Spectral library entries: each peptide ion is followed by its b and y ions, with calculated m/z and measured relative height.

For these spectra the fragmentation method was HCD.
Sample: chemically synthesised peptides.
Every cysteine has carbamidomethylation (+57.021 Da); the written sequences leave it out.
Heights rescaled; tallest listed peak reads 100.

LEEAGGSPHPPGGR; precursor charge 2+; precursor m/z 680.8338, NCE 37
175.1190 [3] [y1]
232.1404 [1] [y2]
243.1339 [29] [b2]
289.1619 [3] [y3]
359.1932 [3] [y7²⁺]
372.1765 [9] [b3]
386.2146 [19] [y4]
402.7092 [1] [y8²⁺]
431.2199 [1] [y9²⁺]
443.2137 [2] [b4]
459.7307 [4] [y10²⁺]
483.2674 [100] [y5]
495.2492 [6] [y11²⁺]
559.7705 [5] [y12²⁺]
620.3263 [7] [y6]
624.2918 [3] [y13²⁺]
644.2886 [2] [b7]
717.3791 [31] [y7]
741.3414 [1] [b8]
804.4111 [5] [y8]
861.4326 [9] [y9]
878.4003 [7] [b9]
918.4540 [29] [y10]
975.4531 [1] [b10]
989.4911 [19] [y11]
1118.5337 [15] [y12]
1247.5763 [2] [y13]

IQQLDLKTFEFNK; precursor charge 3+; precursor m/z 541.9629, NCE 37
147.1128 [58] [y1]
242.1499 [80] [b2]
261.1557 [80] [y2]
370.2085 [21] [b3]
408.2242 [65] [y3]
457.2425 [20] [y7²⁺]
483.2926 [1] [b4]
513.7845 [15] [y8²⁺]
537.2667 [40] [y4]
571.2980 [10] [y9²⁺]
598.3195 [6] [b5]
627.8401 [11] [y10²⁺]
682.3665 [8] [b11²⁺]
684.3351 [45] [y5]
691.8694 [3] [y11²⁺]
711.4036 [1] [b6]
739.3879 [5] [b12²⁺]
755.8986 [5] [y12²⁺]
785.3828 [100] [y6]
913.4778 [41] [y7]
1026.5619 [20] [y8]
1141.5887 [21] [y9]
1254.6729 [11] [y10]

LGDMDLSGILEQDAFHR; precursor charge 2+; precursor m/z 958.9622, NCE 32
171.1128 [6] [b2]
175.1190 [35] [y1]
286.1397 [56] [b3]
312.1779 [22] [y2]
417.1802 [5] [b4]
459.2463 [14] [y3]
508.2514 [1] [y8²⁺]
530.2834 [52] [y4]
532.2072 [49] [b5]
593.3042 [3] [y10²⁺]
636.8202 [6] [y11²⁺]
645.3104 [29] [y5]
693.3622 [6] [y12²⁺]
732.3232 [8] [b7]
750.8757 [5] [y13²⁺]
773.3689 [33] [y6]
789.3447 [14] [b8]
816.3959 [5] [y14²⁺]
873.9094 [1] [y15²⁺]
902.4115 [64] [y7]
902.4202 [64] [y16²⁺]
902.4288 [64] [b9]
1015.4955 [97] [y8]
1015.5129 [97] [b10]
1128.5796 [21] [y9]
1144.5554 [4] [b11]
1185.6011 [72] [y10]
1272.6140 [100] [b12]
1272.6332 [100] [y11]
1385.7172 [26] [y12]
1500.7441 [18] [y13]
1631.7847 [1] [y14]
1803.8330 [1] [y16]

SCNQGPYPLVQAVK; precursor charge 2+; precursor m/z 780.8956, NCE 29
147.1128 [11] [y1]
246.1812 [7] [y2]
248.0699 [50] [b2]
317.2183 [13] [y3]
362.1129 [13] [b3]
445.2769 [23] [y4]
490.1714 [18] [b4]
507.8028 [2] [y9²⁺]
536.3135 [1] [y10²⁺]
544.3453 [16] [y5]
547.1929 [17] [b5]
600.3428 [2] [y11²⁺]
657.4294 [2] [y6]
754.4822 [72] [y7]
807.3090 [3] [b7]
917.5455 [7] [y8]
1014.5983 [70] [y9]
1017.4459 [2] [b9]
1071.6198 [100] [y10]
1116.5143 [2] [b10]
1199.6783 [8] [y11]
1313.7212 [11] [y12]

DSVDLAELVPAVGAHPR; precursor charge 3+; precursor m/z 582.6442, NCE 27
175.1190 [1] [y1]
203.0663 [15] [b2]
205.1190 [1] [y3²⁺]
269.1483 [1] [y5²⁺]
272.1717 [5] [y2]
302.1347 [7] [b3]
318.6824 [2] [y6²⁺]
354.2010 [1] [y7²⁺]
402.7274 [71] [y8²⁺]
409.2306 [3] [y3]
417.1616 [18] [b4]
452.2616 [15] [y9²⁺]
480.2677 [2] [y4]
508.8036 [6] [y10²⁺]
530.2457 [6] [b5]
537.2892 [15] [y5]
573.3250 [13] [y11²⁺]
601.2828 [3] [b6]
608.8435 [22] [y12²⁺]
636.3576 [6] [y6]
665.3855 [7] [y13²⁺]
707.3947 [4] [y7]
722.8990 [18] [y14²⁺]
730.3254 [4] [b7]
772.4332 [5] [y15²⁺]
804.4475 [100] [y8]
815.9492 [1] [y16²⁺]
843.4094 [3] [b8]
903.5159 [8] [y9]
942.4778 [1] [b9]
1016.6000 [3] [y10]
1145.6426 [1] [y11]
1216.6797 [1] [y12]

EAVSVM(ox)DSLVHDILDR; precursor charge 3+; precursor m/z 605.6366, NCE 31
175.1190 [14] [y1]
201.0870 [30] [b2]
290.1459 [4] [y2]
300.1554 [2] [b3]
384.7036 [10] [y6²⁺]
387.1874 [1] [b4]
403.2299 [6] [y3]
434.2378 [5] [y7²⁺]
490.7798 [1] [y8²⁺]
516.3140 [11] [y4]
534.2958 [17] [y9²⁺]
591.8093 [24] [y10²⁺]
631.3409 [18] [y5]
665.3270 [100] [y11²⁺]
714.8612 [31] [y12²⁺]
758.3772 [77] [y13²⁺]
768.3999 [42] [y6]
807.9114 [16] [y14²⁺]
867.4683 [22] [y7]
980.5524 [7] [y8]
1067.5844 [8] [y9]
1182.6113 [9] [y10]
1329.6467 [1] [y11]

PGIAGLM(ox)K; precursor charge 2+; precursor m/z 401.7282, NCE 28
147.1128 [19] [y1]
155.0815 [72] [b2]
268.1656 [30] [b3]
294.1482 [19] [y2]
324.6911 [1] [y6²⁺]
339.2027 [14] [b4]
396.2242 [7] [b5]
407.2323 [4] [y3]
464.2537 [30] [y4]
509.3082 [13] [b6]
535.2908 [65] [y5]
648.3749 [30] [y6]
656.3436 [3] [b7]
705.3964 [100] [y7]

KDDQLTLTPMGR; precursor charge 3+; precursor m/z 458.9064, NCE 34
175.1190 [89] [y1]
230.6205 [34] [y4²⁺]
232.1404 [8] [y2]
244.1292 [4] [b2]
281.1443 [4] [y5²⁺]
351.1768 [6] [b6²⁺]
359.1561 [3] [b3]
363.1809 [19] [y3]
460.2337 [100] [y4]
487.2147 [11] [b4]
561.2814 [24] [y5]
600.2988 [10] [b5]
701.3464 [11] [b6]
775.4131 [4] [y7]
814.4305 [7] [b7]

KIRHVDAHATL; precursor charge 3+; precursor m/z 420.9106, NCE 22
132.1019 [22] [y1]
233.1496 [44] [y2]
268.1768 [4] [b4²⁺]
304.1867 [3] [y3]
317.7110 [7] [b5²⁺]
363.6927 [4] [y7²⁺]
375.2245 [6] [b6²⁺]
398.2874 [1] [b3]
410.7430 [2] [b7²⁺]
432.2221 [2] [y8²⁺]
441.2456 [1] [y4]
479.2725 [53] [b8²⁺]
510.2727 [5] [y9²⁺]
512.2827 [4] [y5]
514.7911 [100] [b9²⁺]
535.3463 [4] [b4]
565.3149 [52] [b10²⁺]
566.8147 [17] [y10²⁺]
627.3097 [5] [y6]
634.4147 [1] [b5]
726.3781 [2] [y7]
749.4417 [2] [b6]
820.4788 [2] [b7]

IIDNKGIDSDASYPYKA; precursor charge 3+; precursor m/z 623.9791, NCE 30
218.1499 [41] [y2]
227.1754 [38] [b2]
239.6366 [5] [y4²⁺]
321.1683 [4] [y5²⁺]
342.2024 [4] [b3]
364.6843 [1] [y6²⁺]
381.2133 [10] [y3]
400.2029 [1] [y7²⁺]
435.2400 [2] [b8²⁺]
456.2453 [1] [b4]
478.2660 [100] [y4]
478.7560 [1] [b9²⁺]
536.2695 [9] [b10²⁺]
571.7880 [3] [b11²⁺]
584.3402 [2] [b5]
615.3041 [3] [b12²⁺]
641.3293 [22] [y5]
707.8461 [9] [y13²⁺]
728.3614 [20] [y6]
754.4457 [4] [b7]
764.8676 [17] [y14²⁺]
799.3985 [16] [y7]
822.3810 [55] [y15²⁺]
869.4727 [4] [b8]
878.9230 [32] [y16²⁺]
914.4254 [7] [y8]
956.5048 [1] [b9]
1001.4575 [11] [y9]
1071.5317 [5] [b10]
1116.4844 [15] [y10]
1142.5688 [1] [b11]
1229.5685 [6] [y11]
1229.6008 [6] [b12]
1286.5900 [18] [y12]
1392.6642 [1] [b13]

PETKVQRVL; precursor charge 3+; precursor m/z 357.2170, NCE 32
132.1019 [5] [y1]
227.1026 [15] [b2]
228.6263 [1] [b4²⁺]
231.1703 [2] [y2]
278.1605 [2] [b5²⁺]
328.1503 [8] [b3]
371.7503 [16] [y6²⁺]
387.2714 [19] [y3]
420.2403 [2] [b7²⁺]
456.2453 [1] [b4]
469.7745 [1] [b8²⁺]
486.7955 [3] [y8²⁺]
515.3300 [91] [y4]
614.3984 [100] [y5]
742.4934 [23] [y6]
843.5411 [3] [y7]

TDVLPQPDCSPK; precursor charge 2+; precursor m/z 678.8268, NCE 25
147.1128 [1] [y1]
217.0819 [8] [b2]
244.1656 [1] [y2]
316.1503 [67] [b3]
331.1976 [1] [y3]
352.1576 [1] [y6²⁺]
416.1869 [1] [y7²⁺]
429.2344 [17] [b4]
464.7133 [39] [y8²⁺]
491.2282 [2] [y4]
521.2553 [11] [y9²⁺]
526.2871 [1] [b5]
570.7896 [1] [y10²⁺]
606.2552 [1] [y5]
628.3030 [1] [y11²⁺]
654.3457 [2] [b6]
703.3079 [20] [y6]
831.3665 [2] [y7]
928.4193 [100] [y8]
1026.4561 [1] [b9]
1041.5034 [7] [y9]
1113.4882 [1] [b10]
1140.5718 [1] [y10]

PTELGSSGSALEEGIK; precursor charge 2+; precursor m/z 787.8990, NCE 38
147.1128 [42] [y1]
199.1077 [64] [b2]
260.1969 [12] [y2]
317.2183 [43] [y3]
328.1503 [100] [b3]
441.2344 [15] [b4]
446.2609 [56] [y4]
539.2748 [7] [y11²⁺]
575.3035 [37] [y5]
688.3876 [27] [y6]
759.4247 [19] [y7]
846.4567 [13] [y8]
903.4782 [27] [y9]
990.5102 [26] [y10]
1077.5422 [23] [y11]
1134.5637 [67] [y12]
1247.6478 [18] [y13]
1376.6903 [8] [y14]
1477.7380 [6] [y15]

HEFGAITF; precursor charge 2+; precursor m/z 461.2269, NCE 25
166.0863 [76] [y1]
267.1088 [11] [b2]
267.1339 [66] [y2]
271.6215 [1] [b5²⁺]
328.1635 [1] [b6²⁺]
378.6874 [25] [b7²⁺]
380.2180 [1] [y3]
414.1772 [3] [b3]
471.1987 [3] [b4]
542.2358 [55] [b5]
655.3198 [100] [b6]
756.3675 [35] [b7]